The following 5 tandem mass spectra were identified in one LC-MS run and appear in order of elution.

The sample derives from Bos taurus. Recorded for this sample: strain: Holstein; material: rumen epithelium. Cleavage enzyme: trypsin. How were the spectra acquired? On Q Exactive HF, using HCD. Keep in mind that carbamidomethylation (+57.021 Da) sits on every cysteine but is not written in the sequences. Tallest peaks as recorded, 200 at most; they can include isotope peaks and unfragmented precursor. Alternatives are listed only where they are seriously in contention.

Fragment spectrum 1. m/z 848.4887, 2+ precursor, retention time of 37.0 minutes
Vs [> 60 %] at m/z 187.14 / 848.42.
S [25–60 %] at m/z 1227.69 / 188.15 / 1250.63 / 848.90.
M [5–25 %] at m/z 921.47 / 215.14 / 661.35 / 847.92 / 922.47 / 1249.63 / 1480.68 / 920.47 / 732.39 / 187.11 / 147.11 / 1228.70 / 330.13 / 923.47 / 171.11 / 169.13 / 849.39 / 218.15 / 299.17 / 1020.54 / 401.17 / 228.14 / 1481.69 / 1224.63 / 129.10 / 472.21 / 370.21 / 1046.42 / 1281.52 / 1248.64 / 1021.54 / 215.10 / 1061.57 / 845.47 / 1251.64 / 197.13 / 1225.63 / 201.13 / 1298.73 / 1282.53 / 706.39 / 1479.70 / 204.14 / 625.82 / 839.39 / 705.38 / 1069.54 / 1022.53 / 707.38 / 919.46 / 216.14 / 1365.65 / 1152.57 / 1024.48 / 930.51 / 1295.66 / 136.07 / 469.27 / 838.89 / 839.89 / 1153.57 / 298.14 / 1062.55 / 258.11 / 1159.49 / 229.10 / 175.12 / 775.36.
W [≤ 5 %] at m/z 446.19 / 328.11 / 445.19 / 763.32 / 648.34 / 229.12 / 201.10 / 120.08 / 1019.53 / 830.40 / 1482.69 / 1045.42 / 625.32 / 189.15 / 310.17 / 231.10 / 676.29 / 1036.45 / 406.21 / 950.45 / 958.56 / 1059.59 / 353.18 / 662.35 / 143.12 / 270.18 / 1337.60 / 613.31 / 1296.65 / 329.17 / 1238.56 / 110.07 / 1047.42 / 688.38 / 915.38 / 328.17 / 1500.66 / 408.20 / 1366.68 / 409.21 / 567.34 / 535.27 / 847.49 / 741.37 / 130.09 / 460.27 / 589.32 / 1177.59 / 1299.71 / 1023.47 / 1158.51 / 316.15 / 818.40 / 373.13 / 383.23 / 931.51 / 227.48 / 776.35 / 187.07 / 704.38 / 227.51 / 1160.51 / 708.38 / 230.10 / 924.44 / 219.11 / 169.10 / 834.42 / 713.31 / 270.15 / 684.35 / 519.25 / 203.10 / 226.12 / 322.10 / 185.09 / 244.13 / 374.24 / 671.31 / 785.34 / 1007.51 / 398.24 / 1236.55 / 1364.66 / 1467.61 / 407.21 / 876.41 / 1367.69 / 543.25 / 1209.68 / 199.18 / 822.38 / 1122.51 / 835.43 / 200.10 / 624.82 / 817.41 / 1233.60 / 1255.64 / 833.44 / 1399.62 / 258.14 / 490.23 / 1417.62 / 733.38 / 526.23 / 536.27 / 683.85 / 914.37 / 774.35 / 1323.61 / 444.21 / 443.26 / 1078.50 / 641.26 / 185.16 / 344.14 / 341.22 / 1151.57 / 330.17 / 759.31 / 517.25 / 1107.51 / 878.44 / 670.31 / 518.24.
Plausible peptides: {"VAVQAPATLIAPSSSVGK": "very strong"}
Annotated peaks: 129.10 -> y1-H2O | 130.09 -> y1-NH3 | 143.12 -> a2 | 147.11 -> y1 | 171.11 -> b2 | 187.11 -> y2-NH3 | 204.14 -> y2 | 270.18 -> b3 | 398.24 -> b4 | 469.27 -> b5 | 661.35 -> y7 | 662.35 -> y7+i | 705.38 -> y15-NH3^2 | 732.39 -> y8 | 845.47 -> y9 | 958.56 -> y10 | 1059.59 -> y11 | 1209.68 -> y13-H2O | 1227.69 -> y13 | 1228.70 -> y13+i | 1298.73 -> y14
Likely interfering peptide: DVDAAYMNKVELEAK (2+), giving 215.10 -> b2 | 218.15 -> y2 | 401.17 -> b4 | 460.27 -> y4 | 472.21 -> b5 | 589.32 -> y5 | 1061.57 -> y9 | 1107.51 -> b10 | 1224.63 -> y10 | 1236.55 -> b11 | 1295.66 -> y11

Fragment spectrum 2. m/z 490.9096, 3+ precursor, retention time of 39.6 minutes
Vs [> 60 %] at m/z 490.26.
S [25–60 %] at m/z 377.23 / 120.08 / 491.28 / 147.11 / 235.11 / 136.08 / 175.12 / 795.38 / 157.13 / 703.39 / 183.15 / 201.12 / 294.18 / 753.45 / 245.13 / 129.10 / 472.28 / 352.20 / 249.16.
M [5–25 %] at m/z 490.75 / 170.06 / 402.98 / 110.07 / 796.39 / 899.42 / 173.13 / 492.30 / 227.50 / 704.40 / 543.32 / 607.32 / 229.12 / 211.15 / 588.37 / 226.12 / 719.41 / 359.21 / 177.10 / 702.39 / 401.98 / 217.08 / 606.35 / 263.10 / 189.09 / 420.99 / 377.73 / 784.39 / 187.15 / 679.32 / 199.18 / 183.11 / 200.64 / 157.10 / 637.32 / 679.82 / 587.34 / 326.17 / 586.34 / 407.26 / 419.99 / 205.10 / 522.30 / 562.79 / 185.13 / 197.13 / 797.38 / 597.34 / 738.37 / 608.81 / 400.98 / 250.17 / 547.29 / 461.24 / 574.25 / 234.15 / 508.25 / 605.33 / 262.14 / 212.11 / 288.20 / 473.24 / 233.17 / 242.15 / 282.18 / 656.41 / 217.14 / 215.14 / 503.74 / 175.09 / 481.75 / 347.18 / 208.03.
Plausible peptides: {"LSENKDFDDLFK": "very strong"}
Annotated peaks: 120.08 -> Imm-F | 129.10 -> y1-H2O | 147.11 -> y1 | 173.13 -> a2 | 183.11 -> b2-H2O | 201.12 -> b2 | 294.18 -> y2 | 407.26 -> y3 | 522.30 -> y4 | 637.32 -> y5 | 679.32 -> y11^2 | 679.82 -> y11^2+i | 784.39 -> y6 | 899.42 -> y7
Likely interfering peptide: ALGMVDAFR (2+), giving 175.12 -> y1 | 185.13 -> b2 | 508.25 -> y4 | 607.32 -> y5 | 738.37 -> y6 | 795.38 -> y7

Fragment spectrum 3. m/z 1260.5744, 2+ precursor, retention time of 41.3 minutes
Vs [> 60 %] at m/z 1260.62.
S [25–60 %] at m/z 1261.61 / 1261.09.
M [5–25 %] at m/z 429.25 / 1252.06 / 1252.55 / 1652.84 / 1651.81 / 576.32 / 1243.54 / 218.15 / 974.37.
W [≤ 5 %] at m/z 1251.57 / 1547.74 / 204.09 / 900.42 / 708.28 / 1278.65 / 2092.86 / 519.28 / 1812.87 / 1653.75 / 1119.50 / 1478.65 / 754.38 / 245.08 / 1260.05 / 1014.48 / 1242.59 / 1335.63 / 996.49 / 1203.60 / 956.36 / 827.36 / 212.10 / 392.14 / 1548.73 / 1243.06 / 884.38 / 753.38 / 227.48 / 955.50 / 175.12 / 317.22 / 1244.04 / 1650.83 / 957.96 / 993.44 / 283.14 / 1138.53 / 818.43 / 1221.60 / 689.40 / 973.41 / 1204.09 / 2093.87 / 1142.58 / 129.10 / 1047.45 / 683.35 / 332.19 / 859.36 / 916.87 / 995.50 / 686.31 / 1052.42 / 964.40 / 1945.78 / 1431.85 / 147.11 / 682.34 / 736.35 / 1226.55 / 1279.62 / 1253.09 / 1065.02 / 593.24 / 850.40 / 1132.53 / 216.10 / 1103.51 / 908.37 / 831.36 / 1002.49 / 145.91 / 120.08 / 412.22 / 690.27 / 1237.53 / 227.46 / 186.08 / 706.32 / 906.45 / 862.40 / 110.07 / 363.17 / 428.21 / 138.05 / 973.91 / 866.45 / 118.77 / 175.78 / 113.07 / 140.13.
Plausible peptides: {"EWGYADHNGPDHWHELFPNAK": "strong"}
Annotated peaks: 110.07 -> Imm-H | 120.08 -> Imm-F | 129.10 -> y1-H2O | 147.11 -> y1 | 218.15 -> y2 | 283.14 -> internal PNA | 332.19 -> y3 | 412.22 -> y4-NH3 | 429.25 -> y4 | 576.32 -> y5 | 689.40 -> y6 | 690.27 -> b12^2 | 818.43 -> y7 | 955.50 -> y8 | 956.36 -> b8-NH3 | 964.40 -> b16-NH3^2 | 1251.57 -> precursor-H2O^2 | 1252.06 -> precursor-NH3^2 | 1278.65 -> y10 | 1547.74 -> y13

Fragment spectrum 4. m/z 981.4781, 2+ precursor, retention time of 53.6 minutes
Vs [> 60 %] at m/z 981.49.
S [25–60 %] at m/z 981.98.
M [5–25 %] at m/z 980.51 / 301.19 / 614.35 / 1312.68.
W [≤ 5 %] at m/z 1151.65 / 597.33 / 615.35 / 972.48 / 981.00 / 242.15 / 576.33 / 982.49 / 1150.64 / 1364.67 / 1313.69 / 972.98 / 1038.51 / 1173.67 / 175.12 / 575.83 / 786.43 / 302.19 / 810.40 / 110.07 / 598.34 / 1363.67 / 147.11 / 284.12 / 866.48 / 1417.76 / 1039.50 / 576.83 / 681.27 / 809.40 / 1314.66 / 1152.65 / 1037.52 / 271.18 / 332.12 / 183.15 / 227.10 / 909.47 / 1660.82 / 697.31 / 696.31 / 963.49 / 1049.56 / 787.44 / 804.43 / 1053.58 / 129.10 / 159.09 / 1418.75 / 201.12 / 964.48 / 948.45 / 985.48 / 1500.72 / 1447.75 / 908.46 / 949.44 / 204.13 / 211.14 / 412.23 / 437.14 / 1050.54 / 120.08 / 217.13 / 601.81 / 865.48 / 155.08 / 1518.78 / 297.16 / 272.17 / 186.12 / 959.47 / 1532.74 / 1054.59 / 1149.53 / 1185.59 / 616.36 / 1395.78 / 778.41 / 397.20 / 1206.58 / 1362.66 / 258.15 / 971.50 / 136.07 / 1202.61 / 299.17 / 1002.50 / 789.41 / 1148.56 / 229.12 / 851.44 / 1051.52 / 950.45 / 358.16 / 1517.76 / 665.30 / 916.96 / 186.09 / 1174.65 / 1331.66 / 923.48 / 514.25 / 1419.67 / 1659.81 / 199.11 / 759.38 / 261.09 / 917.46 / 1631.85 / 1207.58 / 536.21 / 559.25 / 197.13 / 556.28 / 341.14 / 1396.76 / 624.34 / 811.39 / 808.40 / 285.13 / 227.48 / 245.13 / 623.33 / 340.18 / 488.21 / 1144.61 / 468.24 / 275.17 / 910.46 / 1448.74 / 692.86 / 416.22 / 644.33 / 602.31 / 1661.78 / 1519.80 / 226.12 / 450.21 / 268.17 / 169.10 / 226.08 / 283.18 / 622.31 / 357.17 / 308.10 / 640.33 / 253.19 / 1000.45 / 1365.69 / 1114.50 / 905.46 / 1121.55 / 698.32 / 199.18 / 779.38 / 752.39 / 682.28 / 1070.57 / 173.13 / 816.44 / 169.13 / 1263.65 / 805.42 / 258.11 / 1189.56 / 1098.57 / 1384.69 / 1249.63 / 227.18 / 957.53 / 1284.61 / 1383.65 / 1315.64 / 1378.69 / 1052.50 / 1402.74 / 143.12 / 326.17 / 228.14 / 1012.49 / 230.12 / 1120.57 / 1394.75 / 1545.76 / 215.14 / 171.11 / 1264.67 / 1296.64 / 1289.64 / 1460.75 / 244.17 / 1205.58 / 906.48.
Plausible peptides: {"EMALWESLGETWTRPR": "very strong"}
Annotated peaks: 159.09 -> Imm-W | 175.12 -> y1 | 261.09 -> b2 | 272.17 -> y2 | 332.12 -> b3 | 601.81 -> y10^2 | 602.31 -> y10^2+i | 759.38 -> y12^2 | 816.44 -> y6 | 851.44 -> y14^2 | 916.96 -> y15^2 | 917.46 -> y15^2+i | 972.48 -> precursor-H2O^2 | 972.98 -> precursor-H2O^2+i | 985.48 -> y8-NH3 | 1002.50 -> y8 | 1098.57 -> y9-NH3 | 1185.59 -> y10-NH3 | 1202.61 -> y10 | 1314.66 -> y11-NH3 | 1331.66 -> y11 | 1500.72 -> y12-NH3 | 1517.76 -> y12

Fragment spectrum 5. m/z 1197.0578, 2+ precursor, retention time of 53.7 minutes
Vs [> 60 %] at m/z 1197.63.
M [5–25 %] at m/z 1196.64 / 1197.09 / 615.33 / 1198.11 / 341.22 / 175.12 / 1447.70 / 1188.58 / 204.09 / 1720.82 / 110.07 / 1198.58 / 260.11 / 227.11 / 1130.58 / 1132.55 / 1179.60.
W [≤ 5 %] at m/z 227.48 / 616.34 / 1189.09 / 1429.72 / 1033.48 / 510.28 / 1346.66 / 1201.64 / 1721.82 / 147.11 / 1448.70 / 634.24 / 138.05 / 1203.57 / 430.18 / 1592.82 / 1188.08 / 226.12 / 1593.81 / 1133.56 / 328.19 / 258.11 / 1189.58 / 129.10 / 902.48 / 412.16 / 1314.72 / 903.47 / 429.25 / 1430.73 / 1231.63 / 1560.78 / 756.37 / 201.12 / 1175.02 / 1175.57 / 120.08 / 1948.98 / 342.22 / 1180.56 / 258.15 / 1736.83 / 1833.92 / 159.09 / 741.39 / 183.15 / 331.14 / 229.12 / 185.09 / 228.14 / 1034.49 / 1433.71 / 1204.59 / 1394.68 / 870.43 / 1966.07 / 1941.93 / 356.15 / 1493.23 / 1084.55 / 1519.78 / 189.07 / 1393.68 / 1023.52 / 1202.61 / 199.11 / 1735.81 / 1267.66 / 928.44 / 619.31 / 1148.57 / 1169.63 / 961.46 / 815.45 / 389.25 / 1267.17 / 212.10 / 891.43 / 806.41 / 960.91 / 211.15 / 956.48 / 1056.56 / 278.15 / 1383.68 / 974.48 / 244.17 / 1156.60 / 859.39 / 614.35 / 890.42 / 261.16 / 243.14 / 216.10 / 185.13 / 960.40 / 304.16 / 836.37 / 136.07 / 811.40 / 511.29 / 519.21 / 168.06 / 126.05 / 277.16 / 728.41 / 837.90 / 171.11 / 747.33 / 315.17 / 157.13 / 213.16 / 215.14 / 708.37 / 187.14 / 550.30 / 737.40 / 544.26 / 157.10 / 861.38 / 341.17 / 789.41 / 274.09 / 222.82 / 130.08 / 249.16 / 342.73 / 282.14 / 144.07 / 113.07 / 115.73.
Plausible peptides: {"GMAADPEEYDLADLSSLPEIEK": "very strong"}
Annotated peaks: 129.10 -> y1-H2O | 130.08 -> y1-NH3 | 136.07 -> Imm-Y | 147.11 -> y1 | 189.07 -> b2 | 258.15 -> y2-H2O | 260.11 -> b3 | 331.14 -> b4 | 615.33 -> y5 | 616.34 -> y5+i | 728.41 -> y6 | 815.45 -> y7 | 902.48 -> y8 | 974.48 -> y17^2 | 1130.58 -> y10 | 1201.64 -> y11 | 1314.72 -> y12 | 1429.72 -> y13 | 1430.73 -> y13+i | 1592.82 -> y14